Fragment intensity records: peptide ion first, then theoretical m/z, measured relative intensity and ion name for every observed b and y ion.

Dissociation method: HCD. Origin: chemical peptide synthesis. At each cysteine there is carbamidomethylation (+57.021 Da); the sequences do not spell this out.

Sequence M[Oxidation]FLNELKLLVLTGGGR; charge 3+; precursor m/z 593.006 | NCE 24
175.12 2 y1
224.12 4 y5++
280.66 11 y6++
289.16 7 y3
295.11 14 b2
330.20 4 y7++
346.18 54 y4
386.74 2 y8++
408.20 14 b3
446.73 3 b7++
447.23 91 y5
503.28 32 b8++
507.33 3 y10++
522.24 3 b4
559.82 30 b9++
560.32 100 y6
563.87 5 y11++
609.35 32 b10++
628.39 4 y12++
651.28 7 b5
659.38 56 y7
665.89 20 b11++
685.41 27 y13++
716.42 16 b12++
741.95 31 y14++
744.93 3 b13++
764.36 16 b6
772.47 11 y8
815.49 8 y15++
885.55 5 y9
892.46 7 b7
1005.54 16 b8
1118.63 13 b9
1217.70 10 b10

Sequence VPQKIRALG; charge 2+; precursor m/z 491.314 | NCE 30
197.13 4 b2
325.19 1 b3
393.25 3 y7++
397.26 2 b7++
416.26 3 y4
441.78 100 y8++
453.80 5 b8++
529.35 7 y5
657.44 12 y6
785.50 13 y7
882.55 5 y8

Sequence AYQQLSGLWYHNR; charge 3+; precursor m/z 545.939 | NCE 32
175.12 19 y1
213.61 9 y3++
235.11 43 b2
289.16 36 y2
295.15 10 y4++
363.17 16 b3
388.19 32 y5++
426.22 72 y3
444.73 13 y6++
473.24 38 y7++
491.22 7 b4
516.75 92 y8++
573.30 57 y9++
589.28 100 y4
637.33 21 y10++
701.35 12 y11++
775.36 83 y5
782.89 2 y12++
888.45 9 y6
945.47 26 y7
1032.50 47 y8
1145.59 18 y9
1273.64 1 y10

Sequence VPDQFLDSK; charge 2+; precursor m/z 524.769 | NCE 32
147.11 5 y1
197.13 4 b2
234.14 42 y2
312.16 2 b3
349.17 8 y3
440.21 2 b4
462.26 6 y4
475.23 100 y8++
587.28 2 b5
609.32 10 y5
737.38 10 y6
815.39 7 b7
852.41 25 y7
949.46 21 y8

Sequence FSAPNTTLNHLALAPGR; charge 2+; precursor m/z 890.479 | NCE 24
175.12 2 y1
329.19 38 y3
400.23 24 y4
513.31 9 y5
584.35 14 y6
618.29 2 b6
697.44 9 y7
719.34 2 b7
737.91 100 y14++
773.43 31 y15++
816.94 6 y16++
832.42 2 b8
834.49 8 y8
946.46 3 b9
948.54 12 y9
1061.62 8 y10
1083.52 6 b10
1162.67 9 y11
1196.61 9 b11
1263.72 3 y12
1267.64 7 b12
1377.76 4 y13
1380.73 14 b13
1451.76 22 b14
1474.81 5 y14

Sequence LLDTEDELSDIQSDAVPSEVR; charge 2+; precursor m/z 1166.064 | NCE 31
175.12 7 y1
227.18 4 b2
274.19 10 y2
342.20 5 b3
403.23 1 y3
443.25 2 b4
490.26 3 y4
572.29 2 b5
587.31 100 y5
686.38 10 y6
687.32 3 b6
757.42 12 y7
816.36 8 b7
872.45 5 y8
929.45 5 b8
959.48 15 y9
1087.54 17 y10
1131.51 4 b10
1200.62 9 y11
1244.59 1 b11
1315.65 10 y12
1402.68 22 y13
1515.76 7 y14
1644.81 3 y15
1759.83 4 y16

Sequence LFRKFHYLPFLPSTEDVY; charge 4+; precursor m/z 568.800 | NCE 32
182.08 100 y1
281.15 2 y2
401.57 4 b9+++
415.25 1 b6++
417.26 1 b3
496.78 3 b7++
553.32 25 b8++
601.85 8 b9++
675.38 62 b10++
731.92 76 b11++
780.45 2 b12++
810.35 7 y7
823.96 5 b13++
829.48 2 b6
874.49 2 b14++
939.01 1 b15++
992.55 2 b7
996.52 16 b16++
1105.63 10 b8
1462.84 5 b11

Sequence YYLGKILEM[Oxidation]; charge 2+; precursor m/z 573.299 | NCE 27
166.05 11 y1
295.10 5 y2
327.13 43 b2
408.18 5 y3
410.24 2 y7++
440.22 4 b3
491.77 2 y8++
521.26 3 y4
625.33 1 b5
649.36 3 y5
706.38 47 y6
738.42 4 b6
819.46 100 y7
851.50 5 b7
980.55 5 b8
982.53 15 y8

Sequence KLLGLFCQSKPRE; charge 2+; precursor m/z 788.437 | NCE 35
148.06 16 y1
242.19 22 b2
304.16 5 y2
355.27 26 b3
401.21 71 y3
412.29 9 b4
452.72 9 y7++
525.38 17 b5
526.25 10 y8++
529.31 16 y4
582.80 9 y9++
611.31 14 y10++
616.34 28 y5
667.85 41 y11++
672.44 7 b6
714.91 5 b12++
724.39 16 y12++
744.40 24 y6
904.43 62 y7
1051.50 84 y8
1164.58 22 y9
1175.66 5 b10
1221.60 100 y10
1334.69 55 y11
1447.77 16 y12

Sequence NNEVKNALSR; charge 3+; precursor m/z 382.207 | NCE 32
175.12 33 y1
188.12 2 y3++
223.64 1 y4++
229.09 7 b2
262.15 100 y2
344.71 15 y6++
358.14 5 b3
375.24 45 y3
394.24 7 y7++
446.27 38 y4
515.79 3 y9++
560.32 58 y5
688.41 18 y6
787.48 4 y7